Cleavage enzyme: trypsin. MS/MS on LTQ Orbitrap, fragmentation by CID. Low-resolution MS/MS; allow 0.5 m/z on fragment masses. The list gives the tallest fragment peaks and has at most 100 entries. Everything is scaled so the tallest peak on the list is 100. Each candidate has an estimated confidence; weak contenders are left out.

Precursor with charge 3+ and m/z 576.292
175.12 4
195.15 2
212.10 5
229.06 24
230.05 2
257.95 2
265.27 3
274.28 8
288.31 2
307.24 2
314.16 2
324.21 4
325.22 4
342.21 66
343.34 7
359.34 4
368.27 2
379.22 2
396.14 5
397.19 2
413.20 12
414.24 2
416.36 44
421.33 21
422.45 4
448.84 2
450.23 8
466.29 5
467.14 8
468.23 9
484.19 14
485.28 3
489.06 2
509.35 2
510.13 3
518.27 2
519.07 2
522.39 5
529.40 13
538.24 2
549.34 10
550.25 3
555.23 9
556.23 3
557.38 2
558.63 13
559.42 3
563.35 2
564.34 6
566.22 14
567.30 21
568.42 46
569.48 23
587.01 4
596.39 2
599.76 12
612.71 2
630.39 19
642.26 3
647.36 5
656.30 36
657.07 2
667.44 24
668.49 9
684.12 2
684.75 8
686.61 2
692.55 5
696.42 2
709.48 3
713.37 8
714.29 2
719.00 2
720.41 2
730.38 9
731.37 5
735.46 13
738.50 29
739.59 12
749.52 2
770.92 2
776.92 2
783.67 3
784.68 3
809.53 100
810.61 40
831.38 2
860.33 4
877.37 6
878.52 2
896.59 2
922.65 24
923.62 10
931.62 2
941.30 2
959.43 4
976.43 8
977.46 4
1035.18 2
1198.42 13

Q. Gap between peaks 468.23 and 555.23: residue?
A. The two peaks differ by 87.00; this matches serine (S), residue mass 87.03.

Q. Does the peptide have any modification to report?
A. Yes, it has oxidation on M8.

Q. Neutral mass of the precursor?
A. In daltons, 1725.854, from (m/z − 1.00728) × 3.

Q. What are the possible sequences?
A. ADAPLSEM[Oxidation]FGYIGALR, probability 90%

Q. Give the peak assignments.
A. 175.12 y1; 288.31 y2; 342.21 y3-NH3; 359.34 y3; 416.36 y4 or b8²⁺; 448.84 y8²⁺; 450.23 b5-H2O; 468.23 b5; 518.27 b10²⁺; 522.39 y9²⁺; 529.40 y5; 555.23 b6; 556.23 b6 isotope; 587.01 y10²⁺; 599.76 b11²⁺; 630.39 y11²⁺; 656.30 b12²⁺; 692.55 y6; 720.41 b14²⁺; 735.46 y13²⁺; 749.52 y7; 831.38 b8; 896.59 y8; 1198.42 b11